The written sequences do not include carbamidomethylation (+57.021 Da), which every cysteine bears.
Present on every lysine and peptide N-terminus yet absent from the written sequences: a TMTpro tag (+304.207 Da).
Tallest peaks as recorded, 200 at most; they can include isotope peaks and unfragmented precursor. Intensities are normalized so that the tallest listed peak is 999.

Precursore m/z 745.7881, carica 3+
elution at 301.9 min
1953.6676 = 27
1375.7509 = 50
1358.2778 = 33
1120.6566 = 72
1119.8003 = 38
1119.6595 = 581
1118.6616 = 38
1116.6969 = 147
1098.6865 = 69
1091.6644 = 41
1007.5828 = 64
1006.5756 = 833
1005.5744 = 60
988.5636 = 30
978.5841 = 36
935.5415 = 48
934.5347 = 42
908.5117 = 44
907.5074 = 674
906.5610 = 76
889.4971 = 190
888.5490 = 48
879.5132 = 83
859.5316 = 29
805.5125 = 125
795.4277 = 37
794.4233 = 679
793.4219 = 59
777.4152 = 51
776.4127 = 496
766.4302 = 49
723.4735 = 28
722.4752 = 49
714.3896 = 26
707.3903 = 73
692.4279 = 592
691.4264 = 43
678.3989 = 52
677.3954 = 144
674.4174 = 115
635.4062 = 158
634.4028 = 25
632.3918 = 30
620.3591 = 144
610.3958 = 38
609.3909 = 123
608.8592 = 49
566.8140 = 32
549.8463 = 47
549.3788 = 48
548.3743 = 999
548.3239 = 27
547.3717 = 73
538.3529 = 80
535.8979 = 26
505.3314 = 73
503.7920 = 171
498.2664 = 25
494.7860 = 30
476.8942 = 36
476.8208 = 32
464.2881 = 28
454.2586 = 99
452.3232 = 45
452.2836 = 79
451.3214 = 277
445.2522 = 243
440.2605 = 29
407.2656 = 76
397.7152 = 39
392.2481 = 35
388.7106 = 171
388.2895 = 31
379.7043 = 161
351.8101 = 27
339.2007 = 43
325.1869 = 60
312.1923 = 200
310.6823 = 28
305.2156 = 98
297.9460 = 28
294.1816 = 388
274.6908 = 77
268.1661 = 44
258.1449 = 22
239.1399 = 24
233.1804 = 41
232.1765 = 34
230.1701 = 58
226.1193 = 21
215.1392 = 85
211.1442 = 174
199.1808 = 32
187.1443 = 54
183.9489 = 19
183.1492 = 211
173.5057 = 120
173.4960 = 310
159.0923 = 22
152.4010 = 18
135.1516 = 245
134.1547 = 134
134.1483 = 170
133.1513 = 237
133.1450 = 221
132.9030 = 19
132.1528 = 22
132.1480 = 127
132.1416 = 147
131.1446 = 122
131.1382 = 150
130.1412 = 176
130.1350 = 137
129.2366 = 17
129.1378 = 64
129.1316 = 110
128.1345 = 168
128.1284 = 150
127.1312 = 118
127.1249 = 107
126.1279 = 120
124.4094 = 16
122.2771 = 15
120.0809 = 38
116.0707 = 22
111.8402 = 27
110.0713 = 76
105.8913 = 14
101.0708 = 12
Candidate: SIDSSIVLPLTLGSPK
How sure: 99%
PTMs: only the fixed ones
Precursor error: +1.9 ppm
Backbone bonds with an ion: 14 of 15
Observed mass: 2234.342 Da
Explained peaks: 126.1279 reporter, 127.1249 reporter, 127.1312 reporter, 128.1284 reporter, 128.1345 reporter, 129.1316 reporter, 129.1378 reporter, 130.1350 reporter, 130.1412 reporter, 131.1382 reporter, 131.1446 reporter, 132.1416 reporter, 132.1480 reporter, 132.1528 reporter, 133.1450 reporter, 133.1513 reporter, 134.1483 reporter, 134.1547 reporter, 135.1516 reporter, 183.1492 internal LP-CO, 187.1443 internal LT-CO, 211.1442 internal LP, 215.1392 internal LT, 258.1449 internal LGS, 274.6908 y2++, 294.1816 internal PLT-H2O, 305.2156 cleaved tag, 312.1923 internal PLT, 392.2481 b1, 451.3214 y1, 452.3232 y1 M+1, 505.3314 b2, 548.3743 y2, 549.3788 y2 M+1, 549.8463 y8-H2O++, 620.3591 b3, 635.4062 y3, 674.4174 y4-H2O, 692.4279 y4, 707.3903 b4, 766.4302 a5, 776.4127 b5-H2O, 777.4152 b5-H2O M+1, 794.4233 b5, 795.4277 b5 M+1, 805.5125 y5, 879.5132 a6, 888.5490 y6-H2O, 889.4971 b6-H2O, 906.5610 y6, 907.5074 b6, 908.5117 b6 M+1, 978.5841 a7, 988.5636 b7-H2O, 1006.5756 b7, 1007.5828 b7 M+1, 1091.6644 a8, 1098.6865 y8-H2O, 1116.6969 y8, 1119.6595 b8, 1120.6566 b8 M+1
Probably co-isolated: FPQPLNMLEHLASK, 3+, precursor 745.09. Ions: 538.3529 y2, 609.3909 y3, 677.3954 b3, 722.4752 y4, 859.5316 y5

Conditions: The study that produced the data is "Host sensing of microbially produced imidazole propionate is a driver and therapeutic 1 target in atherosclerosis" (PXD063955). Sample origin: Mus musculus. Digested with trypsin. Fragmentation: HCD; instrument: Orbitrap Fusion.